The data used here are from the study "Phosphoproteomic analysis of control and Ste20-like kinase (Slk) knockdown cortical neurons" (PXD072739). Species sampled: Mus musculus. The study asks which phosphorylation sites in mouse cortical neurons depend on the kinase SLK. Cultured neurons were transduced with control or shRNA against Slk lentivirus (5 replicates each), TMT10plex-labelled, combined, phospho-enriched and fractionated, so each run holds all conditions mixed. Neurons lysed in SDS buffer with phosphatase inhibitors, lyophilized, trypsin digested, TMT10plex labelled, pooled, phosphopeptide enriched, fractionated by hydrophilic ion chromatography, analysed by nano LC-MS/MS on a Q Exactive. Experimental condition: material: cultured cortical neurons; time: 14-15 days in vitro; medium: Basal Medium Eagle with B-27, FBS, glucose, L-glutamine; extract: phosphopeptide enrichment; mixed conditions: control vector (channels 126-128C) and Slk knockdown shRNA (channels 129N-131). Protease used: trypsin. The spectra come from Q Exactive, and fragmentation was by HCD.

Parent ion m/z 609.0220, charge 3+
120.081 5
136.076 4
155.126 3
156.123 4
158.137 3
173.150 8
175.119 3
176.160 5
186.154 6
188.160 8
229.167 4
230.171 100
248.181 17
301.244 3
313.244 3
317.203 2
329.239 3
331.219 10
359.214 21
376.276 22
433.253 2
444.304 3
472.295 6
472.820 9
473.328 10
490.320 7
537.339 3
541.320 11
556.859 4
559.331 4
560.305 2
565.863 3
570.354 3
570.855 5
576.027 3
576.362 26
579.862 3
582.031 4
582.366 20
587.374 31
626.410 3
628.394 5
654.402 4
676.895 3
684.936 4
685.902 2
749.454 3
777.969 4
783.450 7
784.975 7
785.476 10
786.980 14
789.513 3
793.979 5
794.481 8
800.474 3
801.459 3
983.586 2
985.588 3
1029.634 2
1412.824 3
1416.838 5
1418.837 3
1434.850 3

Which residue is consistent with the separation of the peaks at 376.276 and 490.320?
The two peaks differ by 114.044; this matches asparagine (N), residue mass 114.043.

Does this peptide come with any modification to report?
Yes. On the peptide: a TMT 6/10/11-plex tag on the N-terminus, phosphorylation on S3, a TMT 6/10/11-plex tag on K6 and a TMT 6/10/11-plex tag on K9.

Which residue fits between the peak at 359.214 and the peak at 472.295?
Observed difference: 113.081. Matching residue: leucine or isoleucine (L/I). Residue mass: 113.084.

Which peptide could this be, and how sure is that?
* (tmt)-ELS(ph)IEK(tmt)PNK(tmt) (99%)

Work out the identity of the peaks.
intact tag 230.171
y3 587.374
prec-H3PO4+++ 576.362
y1 376.276
b1 359.214
b3-H3PO4 541.320
a1 331.219
y4++ 472.820
y2 490.320
b5-H3PO4 783.450
b2 472.295
b6-H3PO4++ 570.855
y7-H3PO4++ 628.394
y8-H3PO4++ 684.936
b4-H3PO4 654.402
y5++ 537.339
a2 444.304